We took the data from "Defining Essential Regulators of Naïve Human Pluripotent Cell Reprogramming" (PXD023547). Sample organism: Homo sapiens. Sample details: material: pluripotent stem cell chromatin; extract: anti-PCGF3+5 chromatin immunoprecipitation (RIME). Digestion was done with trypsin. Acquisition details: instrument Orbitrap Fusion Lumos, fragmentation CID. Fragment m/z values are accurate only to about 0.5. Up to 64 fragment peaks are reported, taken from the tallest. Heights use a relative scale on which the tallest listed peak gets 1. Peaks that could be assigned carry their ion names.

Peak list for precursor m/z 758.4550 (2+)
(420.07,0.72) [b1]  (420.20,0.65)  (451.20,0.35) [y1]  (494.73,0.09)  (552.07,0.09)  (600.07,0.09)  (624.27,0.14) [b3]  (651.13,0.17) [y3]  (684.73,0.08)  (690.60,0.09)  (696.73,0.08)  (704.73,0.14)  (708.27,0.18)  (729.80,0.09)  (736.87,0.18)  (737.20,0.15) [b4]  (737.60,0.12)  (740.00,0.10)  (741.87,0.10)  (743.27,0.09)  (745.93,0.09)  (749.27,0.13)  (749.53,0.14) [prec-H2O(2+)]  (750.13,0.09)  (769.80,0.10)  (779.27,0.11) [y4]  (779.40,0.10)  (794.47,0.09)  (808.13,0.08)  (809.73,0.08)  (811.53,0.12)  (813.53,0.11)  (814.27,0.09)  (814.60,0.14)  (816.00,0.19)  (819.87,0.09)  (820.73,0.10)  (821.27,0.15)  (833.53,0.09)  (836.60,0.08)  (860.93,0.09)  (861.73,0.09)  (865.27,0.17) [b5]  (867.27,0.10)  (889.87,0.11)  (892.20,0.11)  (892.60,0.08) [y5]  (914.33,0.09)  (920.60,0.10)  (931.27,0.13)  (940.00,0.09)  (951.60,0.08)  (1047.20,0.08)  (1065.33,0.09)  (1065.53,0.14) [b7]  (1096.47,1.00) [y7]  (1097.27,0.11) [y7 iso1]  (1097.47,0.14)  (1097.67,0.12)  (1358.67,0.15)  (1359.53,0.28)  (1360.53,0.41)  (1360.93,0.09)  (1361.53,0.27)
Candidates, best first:
1) (+304.21)-N(+0.98)GFIQSLK(+304.21), good, 95%
Elemental formula: C57[13C]14H116N12[15N]4O19
Mass error: +0.0 ppm
Protein match: Immunoglobulin G-binding protein A (spa, P38507)
Measured neutral mass: 1514.895 Da